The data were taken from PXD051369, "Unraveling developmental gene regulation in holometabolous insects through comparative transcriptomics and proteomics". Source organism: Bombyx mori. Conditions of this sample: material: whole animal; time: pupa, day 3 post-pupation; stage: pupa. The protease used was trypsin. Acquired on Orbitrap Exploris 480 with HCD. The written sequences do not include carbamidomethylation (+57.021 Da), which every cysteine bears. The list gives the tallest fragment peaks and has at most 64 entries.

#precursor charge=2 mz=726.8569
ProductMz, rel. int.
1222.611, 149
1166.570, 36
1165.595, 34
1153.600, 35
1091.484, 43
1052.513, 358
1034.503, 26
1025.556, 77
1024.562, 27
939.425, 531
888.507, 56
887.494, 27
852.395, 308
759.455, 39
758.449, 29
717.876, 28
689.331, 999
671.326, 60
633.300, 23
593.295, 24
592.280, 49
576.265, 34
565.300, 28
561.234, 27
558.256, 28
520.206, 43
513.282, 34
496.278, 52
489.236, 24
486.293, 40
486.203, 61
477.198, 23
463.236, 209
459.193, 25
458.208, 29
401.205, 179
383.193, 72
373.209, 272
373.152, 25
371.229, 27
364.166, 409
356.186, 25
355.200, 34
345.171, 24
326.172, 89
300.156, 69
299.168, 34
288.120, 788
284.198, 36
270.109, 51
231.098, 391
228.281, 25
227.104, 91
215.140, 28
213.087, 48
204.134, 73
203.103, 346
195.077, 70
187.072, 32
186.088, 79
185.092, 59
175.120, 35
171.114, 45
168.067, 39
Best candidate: TEGLLSYPEVCGK, 99%
Mods: only the fixed ones
Formula: C63H101N15O22S
Share of listed intensity explained: 83%
Observed mass: 1451.699 Da
Stretches of unproven order: T1-E2, G12-K13
Peaks accounted for:
| m/z | ion |
|---|---|
| 204.13 | y2 |
| 364.17 | y3 |
| 463.24 | y4 |
| 592.28 | y5 |
| 689.33 | y6 |
| 345.17 | y6++ |
| 852.40 | y7 |
| 939.43 | y8 |
| 1052.51 | y9 |
| 1165.60 | y10 |
| 1222.61 | y11 |
| 231.10 | b2 |
| 288.12 | b3 |
| 401.21 | b4 |
| 671.33 | y6-H2O |
| 1034.50 | y9-H2O |
| 213.09 | b2-H2O |
| 270.11 | b3-H2O |
| 383.19 | b4-H2O |
| 496.28 | b5-H2O |
| 203.10 | a2 |
| 373.21 | a4 |
| 171.11 | internal GL |
| 187.07 | internal EG |
| 227.10 | internal PE |
| 284.20 | internal GLL |
| 300.16 | internal EGL |
| 326.17 | internal PEV |
| 371.23 | internal GLLS |
| 477.20 | internal SYPE |
| 486.20 | internal PEVC |
| 489.24 | internal YPEV |